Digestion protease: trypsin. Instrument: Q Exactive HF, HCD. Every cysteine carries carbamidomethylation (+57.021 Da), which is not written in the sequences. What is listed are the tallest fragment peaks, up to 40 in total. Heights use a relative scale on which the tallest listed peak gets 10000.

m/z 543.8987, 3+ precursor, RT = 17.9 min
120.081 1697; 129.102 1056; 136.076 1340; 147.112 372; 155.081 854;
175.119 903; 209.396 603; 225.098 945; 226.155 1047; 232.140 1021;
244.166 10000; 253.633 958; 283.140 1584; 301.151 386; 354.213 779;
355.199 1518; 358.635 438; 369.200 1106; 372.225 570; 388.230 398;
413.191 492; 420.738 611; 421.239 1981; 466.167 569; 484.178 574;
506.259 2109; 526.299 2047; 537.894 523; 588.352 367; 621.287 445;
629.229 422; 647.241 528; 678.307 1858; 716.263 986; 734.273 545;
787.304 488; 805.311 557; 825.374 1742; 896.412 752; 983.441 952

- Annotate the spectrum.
  - Imm-F, 120.081
- Imm-Y, 136.076
- y1, 175.119
- b2, 225.098
- y2, 232.140
- y4^2, 253.633
- b7-18^2, 358.635
- y3, 369.200
- y7^2, 413.191
- b5-18, 466.167
- b5, 484.178
- y4, 506.259
- prec-18^3, 537.894
- y5, 621.287
- b6-18, 629.229
- b6, 647.241
- y6, 678.307
- b7-18, 716.263
- b7, 734.273
- b8-18, 787.304
- b8, 805.311
- y7, 825.374
- y8, 896.412
- y9, 983.441

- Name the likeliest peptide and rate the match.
  - HSDGSYSAFGDHHGR [99%]

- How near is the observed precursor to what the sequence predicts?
  Using the theoretical m/z of 543.8978, one obtains an error of +1.6 ppm.

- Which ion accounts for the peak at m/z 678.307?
  The ion y6 accounts for m/z 678.307: the last 6 residues (GDHHGR), charge 1+.

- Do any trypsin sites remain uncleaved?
  No.

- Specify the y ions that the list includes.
  y1, y2, y3, y4, y5, y6, y7, y8 and y9.